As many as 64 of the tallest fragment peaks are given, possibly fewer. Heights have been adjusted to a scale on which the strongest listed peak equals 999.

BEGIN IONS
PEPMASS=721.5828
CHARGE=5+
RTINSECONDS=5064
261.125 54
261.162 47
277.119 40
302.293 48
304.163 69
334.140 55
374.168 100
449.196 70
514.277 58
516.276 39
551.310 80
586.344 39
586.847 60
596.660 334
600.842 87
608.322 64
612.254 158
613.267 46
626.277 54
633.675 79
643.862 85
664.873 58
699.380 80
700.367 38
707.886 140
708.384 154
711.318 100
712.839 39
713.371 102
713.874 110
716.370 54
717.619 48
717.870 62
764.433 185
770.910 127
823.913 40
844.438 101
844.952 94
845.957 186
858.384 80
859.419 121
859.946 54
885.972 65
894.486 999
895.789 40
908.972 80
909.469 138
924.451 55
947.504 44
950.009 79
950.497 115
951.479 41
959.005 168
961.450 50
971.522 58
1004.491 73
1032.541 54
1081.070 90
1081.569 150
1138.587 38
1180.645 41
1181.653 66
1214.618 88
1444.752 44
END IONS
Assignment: KTPLPDHIQAVQDPFEPYLQDIIKEVREER - 90%
Modifications: none
Elemental formula: C162H255N43O50
Calculated mass: 3602.8733 Da
Intensity explained: 65%
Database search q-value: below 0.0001
Protein: Ubiquinol cytochrome c reductase subunit QCR7 (QCR, D8LK78)
Protein positions: 75-104
Protein's organism: Ectocarpus siliculosus
Precursor neutral mass: 3602.878 Da
Stretches of unproven order: K1-A10, I22-E28, E29-R30
Labelled peaks: PY internal 261.125, FE internal 277.119, y2 304.163, b14^3 514.277, b10^2 551.310, y9^2 586.344, y14^3 596.660, b11^2 600.842, y10^2 643.862, b12^2 664.873, y11-NH3^2 699.380, y11^2 707.886, y11^2 isotope 708.384, b13-H2O^2 713.371, b13-NH3^2 713.874, y12^2 764.433, b14^2 770.910, b15^2 844.438, y13^2 845.957, y14-NH3^2 885.972, y14^2 894.486, b16^2 908.972, b16^2 isotope 909.469, y15-H2O^2 950.009, y15-NH3^2 950.497, y15^2 959.005, y16^2 1032.541, y17^2 1081.070, y17^2 isotope 1081.569, y18^2 1138.587

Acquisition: Sample origin: Ectocarpus siliculosus. Recorded for this sample: strain: Ec32; material: histones from isolated nuclei; extract: acid-extracted histones, SDS-PAGE gel band, protease digest. Proteolysis was carried out with trypsin. Fragmentation by HCD; spectra measured on Q Exactive HF-X.